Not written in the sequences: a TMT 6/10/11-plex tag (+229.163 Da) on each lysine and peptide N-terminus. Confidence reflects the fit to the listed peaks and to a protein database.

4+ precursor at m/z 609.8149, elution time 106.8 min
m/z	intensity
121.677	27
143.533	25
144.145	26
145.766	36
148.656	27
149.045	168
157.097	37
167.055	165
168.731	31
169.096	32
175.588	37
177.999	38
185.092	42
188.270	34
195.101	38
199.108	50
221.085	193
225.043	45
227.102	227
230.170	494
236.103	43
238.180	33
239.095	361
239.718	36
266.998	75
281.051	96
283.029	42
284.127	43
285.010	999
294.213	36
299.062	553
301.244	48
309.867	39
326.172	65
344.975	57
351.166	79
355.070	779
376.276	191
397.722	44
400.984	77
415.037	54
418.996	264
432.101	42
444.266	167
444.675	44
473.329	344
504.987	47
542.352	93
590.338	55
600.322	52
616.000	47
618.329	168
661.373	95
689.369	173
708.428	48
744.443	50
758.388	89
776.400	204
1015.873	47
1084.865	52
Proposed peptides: {"VDSSASPEVVS(ph)DLPPSSPK": 0.65, "VDSSAS(ph)PEVVSDLPPSSPK": 0.15, "other": 0.20}
Too few site-determining ions to place the modification firmly.
Measured neutral mass: 2435.230 Da
Assigned peaks under the best match: y1 376.276; y2 473.329; y5 744.443; b2 444.266; b4 618.329; b5 689.369; b6 776.400; y3-H2O 542.352; b4-H2O 600.322; b6-H2O 758.388; a1 301.244; a4 590.338; a5 661.373; int(PEV) 326.172; cleaved tag 230.170

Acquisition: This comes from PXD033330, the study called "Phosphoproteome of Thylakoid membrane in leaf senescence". Taxon: Arabidopsis thaliana. Sample details: material: leaf thylakoid membrane; extract: phosphopeptides (Fe3+-NTA IMAC enrichment); fraction: 03. Peptides were generated by digestion with trypsin. Acquisition was done on Q Exactive.